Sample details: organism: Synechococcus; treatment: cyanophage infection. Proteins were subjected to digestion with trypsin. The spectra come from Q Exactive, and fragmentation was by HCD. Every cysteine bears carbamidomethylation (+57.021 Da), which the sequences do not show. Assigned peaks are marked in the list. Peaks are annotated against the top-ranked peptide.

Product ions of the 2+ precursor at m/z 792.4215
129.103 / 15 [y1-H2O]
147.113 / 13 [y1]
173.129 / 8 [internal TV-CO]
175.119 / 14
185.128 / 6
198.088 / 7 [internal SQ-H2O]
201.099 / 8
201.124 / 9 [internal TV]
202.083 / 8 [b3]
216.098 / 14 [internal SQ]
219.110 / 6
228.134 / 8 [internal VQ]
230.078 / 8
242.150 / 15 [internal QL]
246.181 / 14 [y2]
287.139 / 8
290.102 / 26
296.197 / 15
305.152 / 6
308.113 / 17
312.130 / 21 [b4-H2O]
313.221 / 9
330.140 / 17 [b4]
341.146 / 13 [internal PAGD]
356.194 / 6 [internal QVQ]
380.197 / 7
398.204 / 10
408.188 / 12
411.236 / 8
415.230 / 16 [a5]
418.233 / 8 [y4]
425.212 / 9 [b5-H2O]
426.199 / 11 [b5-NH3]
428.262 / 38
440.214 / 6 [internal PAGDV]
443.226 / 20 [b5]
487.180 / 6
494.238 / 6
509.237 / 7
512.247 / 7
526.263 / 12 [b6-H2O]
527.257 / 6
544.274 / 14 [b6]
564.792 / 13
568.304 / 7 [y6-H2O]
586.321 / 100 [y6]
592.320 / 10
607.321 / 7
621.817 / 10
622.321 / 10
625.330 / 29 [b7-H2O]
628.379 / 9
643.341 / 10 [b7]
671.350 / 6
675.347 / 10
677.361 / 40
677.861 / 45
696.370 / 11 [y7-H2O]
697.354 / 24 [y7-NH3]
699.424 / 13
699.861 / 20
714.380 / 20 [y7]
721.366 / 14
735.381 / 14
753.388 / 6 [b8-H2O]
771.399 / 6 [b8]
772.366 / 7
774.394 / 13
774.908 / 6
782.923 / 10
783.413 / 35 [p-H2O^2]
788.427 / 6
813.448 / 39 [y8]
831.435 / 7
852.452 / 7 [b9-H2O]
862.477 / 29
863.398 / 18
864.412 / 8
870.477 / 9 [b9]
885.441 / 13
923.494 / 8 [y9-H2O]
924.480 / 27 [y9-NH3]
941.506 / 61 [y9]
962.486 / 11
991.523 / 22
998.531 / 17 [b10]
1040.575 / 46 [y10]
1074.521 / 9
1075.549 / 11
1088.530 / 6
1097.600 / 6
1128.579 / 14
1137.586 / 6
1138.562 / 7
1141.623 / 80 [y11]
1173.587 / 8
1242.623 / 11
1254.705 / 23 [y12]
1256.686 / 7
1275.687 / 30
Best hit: GGSQLTVQVQPAGDVK
P(correct): 99%
Modified residues: none | Elemental formula: C67H114N20O24 | Calculated monoisotopic mass: 1582.8315 Da | Cleavages seen: 11 of 15 | Observed mass: 1582.828 Da